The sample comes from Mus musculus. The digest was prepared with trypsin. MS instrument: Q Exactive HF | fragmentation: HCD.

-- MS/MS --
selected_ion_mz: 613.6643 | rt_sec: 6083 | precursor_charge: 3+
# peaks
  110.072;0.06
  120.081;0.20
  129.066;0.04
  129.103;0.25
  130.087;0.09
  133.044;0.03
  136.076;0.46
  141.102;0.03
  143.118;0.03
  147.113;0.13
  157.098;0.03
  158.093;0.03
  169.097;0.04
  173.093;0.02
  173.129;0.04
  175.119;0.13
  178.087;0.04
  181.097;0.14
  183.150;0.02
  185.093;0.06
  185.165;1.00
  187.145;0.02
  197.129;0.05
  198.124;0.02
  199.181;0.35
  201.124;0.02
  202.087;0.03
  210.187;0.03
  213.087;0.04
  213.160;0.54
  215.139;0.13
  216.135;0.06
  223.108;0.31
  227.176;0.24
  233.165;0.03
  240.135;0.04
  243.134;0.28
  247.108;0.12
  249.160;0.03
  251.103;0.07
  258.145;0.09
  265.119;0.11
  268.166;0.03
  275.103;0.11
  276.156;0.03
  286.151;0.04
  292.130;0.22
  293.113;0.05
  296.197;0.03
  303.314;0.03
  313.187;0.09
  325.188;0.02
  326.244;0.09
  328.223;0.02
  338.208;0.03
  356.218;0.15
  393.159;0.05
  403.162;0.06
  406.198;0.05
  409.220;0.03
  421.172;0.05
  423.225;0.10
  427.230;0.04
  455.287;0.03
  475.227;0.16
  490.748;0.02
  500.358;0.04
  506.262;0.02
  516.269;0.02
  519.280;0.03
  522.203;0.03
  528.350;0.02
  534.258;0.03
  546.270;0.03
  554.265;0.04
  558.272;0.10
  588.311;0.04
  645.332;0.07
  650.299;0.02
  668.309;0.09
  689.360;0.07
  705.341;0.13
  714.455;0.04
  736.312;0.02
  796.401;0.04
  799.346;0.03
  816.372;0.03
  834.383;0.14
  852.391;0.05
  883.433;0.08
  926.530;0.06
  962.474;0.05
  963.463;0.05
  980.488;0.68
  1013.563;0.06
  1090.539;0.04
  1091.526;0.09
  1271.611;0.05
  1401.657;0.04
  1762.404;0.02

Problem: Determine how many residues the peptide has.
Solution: Residues: 15.

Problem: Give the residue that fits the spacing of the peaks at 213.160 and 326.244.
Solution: The residue matching the gap of 113.084 is leucine or isoleucine (L/I), residue mass 113.084.

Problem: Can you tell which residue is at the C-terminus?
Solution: K, lysine.

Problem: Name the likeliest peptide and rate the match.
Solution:
1. IVILEYQPSKNMFEK | 99%

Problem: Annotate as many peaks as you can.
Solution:
| m/z | ion |
|---|---|
| 147.113 | y1 |
| 276.156 | y2 |
| 423.225 | y3 |
| 554.265 | y4 |
| 668.309 | y5 |
| 796.401 | y6 |
| 883.433 | y7 |
| 980.488 | y8 |
| 490.748 | y8^2 |
| 1271.611 | y10 |
| 213.160 | b2 |
| 326.244 | b3 |
| 129.103 | y1-H2O |
| 130.087 | y1-NH3 |
| 258.145 | y2-H2O |
| 406.198 | y3-NH3 |
| 650.299 | y5-H2O |
| 962.474 | y8-H2O |
| 963.463 | y8-NH3 |
| 1090.539 | y9-H2O |
| 1091.526 | y9-NH3 |
| 546.270 | y9-NH3^2 |
| 185.165 | a2 |
| 157.098 | internal PS-CO |
| 185.093 | internal PS |
| 198.124 | internal SK-H2O |
| 199.181 | internal IL-CO |
| 215.139 | internal LE-CO |
| 216.135 | internal SK |
| 227.176 | internal IL |
| 243.134 | internal LE |
| 265.119 | internal EY-CO |
| 275.103 | internal EY-H2O |
| 292.130 | internal YQ |
| 293.113 | internal EY |
| 313.187 | internal PSK |
| 338.208 | internal ILE-H2O |
| 356.218 | internal ILE |
| 393.159 | internal NMF |
| 403.162 | internal EYQ-H2O |
| 421.172 | internal EYQ |
| 427.230 | internal PSKN |
| 455.287 | internal VILE |
| 519.280 | internal ILEY |
| 522.203 | internal NMFE |
| 534.258 | internal LEYQ |
| 558.272 | internal PSKNM |
| 705.341 | internal PSKNMF |
| 120.081 | F immonium |
| 136.076 | Y immonium |

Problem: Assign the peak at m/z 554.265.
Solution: Peak at m/z 554.265, assigned y4: the last 4 residues (MFEK), charge 1+.

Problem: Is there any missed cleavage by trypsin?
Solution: The chain stayed uncut after K10, which makes 1.

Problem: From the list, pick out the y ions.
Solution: y1, y2, y3, y4, y5, y6, y7, y8 and y10.